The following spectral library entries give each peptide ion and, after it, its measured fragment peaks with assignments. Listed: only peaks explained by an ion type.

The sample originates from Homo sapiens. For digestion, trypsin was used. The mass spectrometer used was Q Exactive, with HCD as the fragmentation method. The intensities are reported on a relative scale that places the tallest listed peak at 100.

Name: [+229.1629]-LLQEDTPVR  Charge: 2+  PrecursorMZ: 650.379
101.072 Th, 11 [immonium Q]
102.055 Th, 14 [immonium E]
158.093 Th, 9 [y1-NH3]
169.134 Th, 12 [int. PV-CO]
175.119 Th, 57 [y1]
197.129 Th, 11 [int. PV]
230.171 Th, 100 [intact tag]
315.259 Th, 18 [a1]
343.255 Th, 34 [b1]
354.214 Th, 21 [y3-NH3]
371.240 Th, 14 [y3]
456.341 Th, 21 [b2]
472.289 Th, 74 [y4]
584.399 Th, 15 [b3]
587.318 Th, 10 [y5]
713.442 Th, 11 [b4]
828.468 Th, 47 [b5]
844.425 Th, 8 [y7]
929.519 Th, 16 [b6]
957.504 Th, 15 [y8]
Probability: 99%